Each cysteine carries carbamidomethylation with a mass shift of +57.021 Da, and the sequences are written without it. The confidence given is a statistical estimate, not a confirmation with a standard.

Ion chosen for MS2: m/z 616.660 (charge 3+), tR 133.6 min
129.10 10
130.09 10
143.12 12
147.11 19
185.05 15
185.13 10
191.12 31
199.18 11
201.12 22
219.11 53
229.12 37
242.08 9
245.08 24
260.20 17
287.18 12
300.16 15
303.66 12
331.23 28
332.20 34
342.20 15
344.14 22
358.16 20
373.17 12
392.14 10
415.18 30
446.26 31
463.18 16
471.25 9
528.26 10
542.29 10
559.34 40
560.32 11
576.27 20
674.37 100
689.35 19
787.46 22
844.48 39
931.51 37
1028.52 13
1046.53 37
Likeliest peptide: FALLDEIDSGLDIDALK
Reliability: 0.99
Theoretical neutral mass: 1846.9564 Da | Cleavages seen: 12 of 16 | Protein: Fe-S cluster assembly ATPase SufC (sufC, A0AAX1K0V3) | Protein positions: 166-182 | Measured neutral mass: 1846.958 Da | Stretches of unproven order: F1-A2, L4-E6, G10-L11
Explained peaks:
y1+: 147.11
y2+: 260.20
y3+: 331.23
y4+: 446.26
y5+: 559.34
y6+: 674.37
y8+: 844.48
y9+: 931.51
y10+: 1046.53
b2+: 219.11
b3+: 332.20
b6+: 689.35
y1-H2O+: 129.10
y1-NH3+: 130.09
y10-H2O+: 1028.52
a2+: 191.12
internal-AL: 185.13
internal-LD-CO: 201.12
internal-LD: 229.12
internal-DE: 245.08
internal-IDA: 300.16
internal-LLD: 342.20
internal-DID: 344.14
internal-LDE: 358.16
internal-IDSG: 373.17
internal-DIDA: 415.18
internal-LLDE: 471.25

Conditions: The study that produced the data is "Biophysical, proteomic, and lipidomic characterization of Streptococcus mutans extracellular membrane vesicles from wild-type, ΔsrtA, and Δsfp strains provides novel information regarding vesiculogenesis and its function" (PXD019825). organism=Streptococcus mutans serotype C. Sample details: material: cytoplasmic membrane; medium: Terleckyj defined medium; genotype: wild type. Proteolysis: trypsin. Instrument: Q Exactive HF.